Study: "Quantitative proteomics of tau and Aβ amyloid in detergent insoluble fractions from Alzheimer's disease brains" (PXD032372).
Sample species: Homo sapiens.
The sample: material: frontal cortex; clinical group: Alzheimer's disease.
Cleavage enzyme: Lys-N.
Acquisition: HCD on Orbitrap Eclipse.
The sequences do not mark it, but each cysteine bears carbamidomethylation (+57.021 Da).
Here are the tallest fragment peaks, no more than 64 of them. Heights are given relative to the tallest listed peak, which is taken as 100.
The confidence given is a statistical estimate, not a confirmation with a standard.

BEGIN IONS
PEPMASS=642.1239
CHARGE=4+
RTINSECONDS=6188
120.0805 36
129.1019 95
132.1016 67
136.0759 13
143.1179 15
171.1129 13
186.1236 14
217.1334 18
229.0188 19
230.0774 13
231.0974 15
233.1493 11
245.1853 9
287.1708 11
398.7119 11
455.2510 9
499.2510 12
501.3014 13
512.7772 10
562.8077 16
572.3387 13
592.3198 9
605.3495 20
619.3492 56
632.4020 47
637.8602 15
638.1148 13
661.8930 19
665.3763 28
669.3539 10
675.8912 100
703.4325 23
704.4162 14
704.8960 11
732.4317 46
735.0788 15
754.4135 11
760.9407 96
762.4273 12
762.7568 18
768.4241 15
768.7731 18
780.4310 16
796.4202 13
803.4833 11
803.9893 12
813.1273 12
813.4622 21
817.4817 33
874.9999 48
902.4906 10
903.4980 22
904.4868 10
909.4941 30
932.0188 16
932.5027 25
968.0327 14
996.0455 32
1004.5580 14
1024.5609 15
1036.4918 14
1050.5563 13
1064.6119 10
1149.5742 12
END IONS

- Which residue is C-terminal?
  It is leucine or isoleucine (L/I).

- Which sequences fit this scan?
  * KSAPDQEVRILLLGLDNAGKTTLL 90%

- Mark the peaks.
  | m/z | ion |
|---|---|
| 132.10 | y1 |
| 245.19 | y2 |
| 632.40 | y6 |
| 703.43 | y7 |
| 817.48 | y8 |
| 932.50 | y9 |
| 813.13 | y23^3 |
| 287.17 | b3 |
| 499.25 | b5 |
| 562.81 | b10^2 |
| 619.35 | b11^2 |
| 675.89 | b12^2 |
| 732.43 | b13^2 |
| 760.94 | b14^2 |
| 875.00 | b16^2 |
| 932.02 | b17^2 |
| 996.05 | b19^2 |
| 637.86 | prec-NH3^4 |
| 143.12 | int LG-CO |
| 171.11 | int LG |
| 186.12 | int GK |
| 230.08 | int DN |
| 638.11 | prec-NH3^4 iso1 |
| 813.46 | y23^3 iso1 |

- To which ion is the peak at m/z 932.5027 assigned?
  m/z 932.5027 = y9; the last 9 residues (DNAGKTTLL), charge 1+.